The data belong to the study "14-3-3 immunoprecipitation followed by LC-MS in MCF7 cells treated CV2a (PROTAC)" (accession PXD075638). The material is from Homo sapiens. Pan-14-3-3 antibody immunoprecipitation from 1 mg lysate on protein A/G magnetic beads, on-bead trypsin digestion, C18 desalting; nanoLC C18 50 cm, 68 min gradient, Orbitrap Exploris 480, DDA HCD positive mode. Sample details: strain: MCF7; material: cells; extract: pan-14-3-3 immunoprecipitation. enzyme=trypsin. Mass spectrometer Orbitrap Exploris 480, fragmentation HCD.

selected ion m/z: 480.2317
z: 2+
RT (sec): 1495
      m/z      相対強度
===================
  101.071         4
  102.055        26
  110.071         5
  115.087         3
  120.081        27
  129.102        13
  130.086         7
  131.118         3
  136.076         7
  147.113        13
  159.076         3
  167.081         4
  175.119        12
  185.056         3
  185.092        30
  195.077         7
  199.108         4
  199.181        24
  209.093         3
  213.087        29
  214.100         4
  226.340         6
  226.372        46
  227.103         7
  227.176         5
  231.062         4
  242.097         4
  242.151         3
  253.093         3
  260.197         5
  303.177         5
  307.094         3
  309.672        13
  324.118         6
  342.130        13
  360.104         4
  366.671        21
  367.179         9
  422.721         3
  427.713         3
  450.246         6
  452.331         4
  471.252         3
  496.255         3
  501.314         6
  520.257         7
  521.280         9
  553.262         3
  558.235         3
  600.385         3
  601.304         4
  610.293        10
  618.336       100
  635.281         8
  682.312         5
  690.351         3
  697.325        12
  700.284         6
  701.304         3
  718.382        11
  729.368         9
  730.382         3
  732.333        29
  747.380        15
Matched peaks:
| m/z | ion |
|---|---|
| 175.12 | y1 |
| 303.18 | y2 |
| 450.25 | y3 |
| 521.28 | y4 |
| 618.34 | y5 |
| 309.67 | y5^2 |
| 747.38 | y6 |
| 422.72 | y7^2 |
| 213.09 | b2 |
| 342.13 | b3 |
| 601.30 | y5-NH3 |
| 729.37 | y6-H2O |
| 195.08 | b2-H2O |
| 324.12 | b3-H2O |
| 185.09 | a2 |
| 199.11 | PE-CO internal |
| 209.09 | PE-H2O internal |
| 227.10 | PE internal |
| 101.07 | imm Q |
| 102.06 | imm E |
| 120.08 | imm F |
Suggested sequence: DPEPAFQR
Match probability: 99%
Not ruled out: nothing close
Chemical formula: C42H62N12O14 | Calculated mass: 958.4508 Da | Precursor error: -2.1 ppm | Protein match: SLIT-ROBO Rho GTPase-activating protein 2 (SRGAP2, O75044) | Neutral mass: 958.449 Da | Order not shown by the fragments: none